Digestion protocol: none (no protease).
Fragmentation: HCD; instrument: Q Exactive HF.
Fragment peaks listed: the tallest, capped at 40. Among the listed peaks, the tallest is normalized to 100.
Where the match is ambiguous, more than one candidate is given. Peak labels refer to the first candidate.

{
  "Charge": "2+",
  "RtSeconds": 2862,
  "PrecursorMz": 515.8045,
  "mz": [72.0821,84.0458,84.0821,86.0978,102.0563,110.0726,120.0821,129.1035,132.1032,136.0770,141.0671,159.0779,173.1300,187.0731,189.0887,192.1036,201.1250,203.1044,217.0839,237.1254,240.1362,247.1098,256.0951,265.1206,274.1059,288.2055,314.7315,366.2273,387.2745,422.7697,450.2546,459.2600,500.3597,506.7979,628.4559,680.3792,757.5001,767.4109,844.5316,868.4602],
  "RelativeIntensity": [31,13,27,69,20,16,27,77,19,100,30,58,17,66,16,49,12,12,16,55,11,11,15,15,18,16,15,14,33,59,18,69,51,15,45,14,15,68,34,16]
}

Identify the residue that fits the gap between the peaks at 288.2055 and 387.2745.
Peak-to-peak difference 99.0690; matches valine (V), residue mass 99.0684.

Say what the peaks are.
m/z 132.1032: y1
m/z 288.2055: y2
m/z 387.2745: y3
m/z 500.3597: y4
m/z 628.4559: y5
m/z 314.7315: y5++
m/z 757.5001: y6
m/z 844.5316: y7
m/z 422.7697: y7++
m/z 187.0731: b2
m/z 274.1059: b3
m/z 450.2546: b8++
m/z 256.0951: b3-H2O
m/z 159.0779: a2
m/z 506.7979: parent-H2O++
m/z 189.0887: int(ES-CO)
m/z 217.0839: int(ES)
m/z 72.0821: imm(V)
m/z 84.0458: imm(E-H2O)
m/z 84.0821: imm(K-NH3)
m/z 86.0978: imm(L/I)
m/z 102.0563: imm(E)

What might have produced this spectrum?
GESEKLVRL (very high)